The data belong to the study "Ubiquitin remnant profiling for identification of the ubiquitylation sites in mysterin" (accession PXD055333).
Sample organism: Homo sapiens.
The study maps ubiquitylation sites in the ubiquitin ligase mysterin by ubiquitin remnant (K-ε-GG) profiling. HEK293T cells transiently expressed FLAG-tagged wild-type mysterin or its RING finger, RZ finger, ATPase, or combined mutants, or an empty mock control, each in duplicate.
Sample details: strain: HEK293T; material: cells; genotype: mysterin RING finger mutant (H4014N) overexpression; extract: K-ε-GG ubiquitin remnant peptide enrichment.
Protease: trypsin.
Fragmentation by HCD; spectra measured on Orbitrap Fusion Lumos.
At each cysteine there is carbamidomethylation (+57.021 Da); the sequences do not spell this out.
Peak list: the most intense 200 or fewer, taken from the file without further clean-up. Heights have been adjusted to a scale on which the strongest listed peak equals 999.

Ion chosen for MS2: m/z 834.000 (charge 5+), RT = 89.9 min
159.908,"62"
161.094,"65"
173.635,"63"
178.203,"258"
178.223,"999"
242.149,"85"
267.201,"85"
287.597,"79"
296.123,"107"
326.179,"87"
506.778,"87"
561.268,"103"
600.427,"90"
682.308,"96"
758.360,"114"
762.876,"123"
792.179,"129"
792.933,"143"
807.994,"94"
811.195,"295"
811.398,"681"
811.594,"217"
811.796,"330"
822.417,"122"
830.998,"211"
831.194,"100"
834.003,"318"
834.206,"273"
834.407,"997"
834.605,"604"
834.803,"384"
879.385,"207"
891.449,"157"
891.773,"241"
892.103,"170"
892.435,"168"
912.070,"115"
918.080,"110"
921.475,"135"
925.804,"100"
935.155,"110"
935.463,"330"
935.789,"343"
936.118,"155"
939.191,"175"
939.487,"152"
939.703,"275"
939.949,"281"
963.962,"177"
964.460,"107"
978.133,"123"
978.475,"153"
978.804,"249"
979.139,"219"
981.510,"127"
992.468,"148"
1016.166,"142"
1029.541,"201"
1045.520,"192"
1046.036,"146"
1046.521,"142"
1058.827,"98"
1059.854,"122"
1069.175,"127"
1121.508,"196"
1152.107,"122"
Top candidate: DPTVHDDVLELEMDELNRHECMAPLTALVK[GG]HMHR
Posterior probability: 60%
Other candidates: none of these, probability 40%
Ion assignments: y5 (822.417); y6 +V (921.475); y21+++ (891.449); y23+++ +EM (978.133); y25+++ +EL (1058.827); b8 (879.385); b9 +L (992.468); b10 +E (1121.508); b10++ (561.268); b3-H2O (296.123); prec^5 (834.003); prec^5 iso1 (834.206); prec^5 iso2 (834.407); prec^5 iso3 (834.605); y23+++ iso1 (978.475); y23+++ iso2 (978.804); y23+++ iso3 (979.139)